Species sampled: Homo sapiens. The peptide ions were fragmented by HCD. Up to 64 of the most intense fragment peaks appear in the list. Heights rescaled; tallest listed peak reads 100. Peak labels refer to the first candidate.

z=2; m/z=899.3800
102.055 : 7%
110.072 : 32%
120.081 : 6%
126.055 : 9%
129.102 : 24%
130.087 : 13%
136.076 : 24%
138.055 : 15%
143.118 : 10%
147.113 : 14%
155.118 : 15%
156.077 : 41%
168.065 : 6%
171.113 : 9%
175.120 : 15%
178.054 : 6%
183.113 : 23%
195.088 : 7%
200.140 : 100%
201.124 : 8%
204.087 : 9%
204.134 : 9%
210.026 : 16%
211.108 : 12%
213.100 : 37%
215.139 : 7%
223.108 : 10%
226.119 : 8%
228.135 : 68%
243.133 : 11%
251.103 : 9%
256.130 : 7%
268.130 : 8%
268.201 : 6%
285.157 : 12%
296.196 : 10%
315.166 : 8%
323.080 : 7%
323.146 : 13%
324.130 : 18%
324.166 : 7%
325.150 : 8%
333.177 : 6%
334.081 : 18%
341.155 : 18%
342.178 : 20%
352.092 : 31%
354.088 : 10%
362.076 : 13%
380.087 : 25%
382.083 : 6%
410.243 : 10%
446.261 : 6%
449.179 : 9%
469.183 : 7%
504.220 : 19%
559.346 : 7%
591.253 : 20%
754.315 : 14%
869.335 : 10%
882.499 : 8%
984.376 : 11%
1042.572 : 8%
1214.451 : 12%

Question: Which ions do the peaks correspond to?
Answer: 156.077 = y1 | 213.100 = y2 | 341.155 = y3 | 504.220 = y4 | 591.253 = y5 | 754.315 = y6 | 869.335 = y7 | 984.376 = y8 | 1214.451 = y10 | 228.135 = b2 | 285.157 = b3 | 342.178 = b4 | 195.088 = y2-H2O | 323.146 = y3-H2O | 324.130 = y3-NH3 | 211.108 = b2-NH3 | 268.130 = b3-NH3 | 324.166 = b4-H2O | 325.150 = b4-NH3 | 200.140 = a2 | 143.118 = internal-LG-CO | 171.113 = internal-LG | 215.139 = internal-LE-CO | 223.108 = internal-YS-CO | 243.133 = internal-LE | 251.103 = internal-YS | 102.055 = imm E | 110.072 = imm H | 136.076 = imm Y

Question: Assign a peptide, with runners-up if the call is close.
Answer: NLGGLETEDDYSYQGH
Match probability: 99%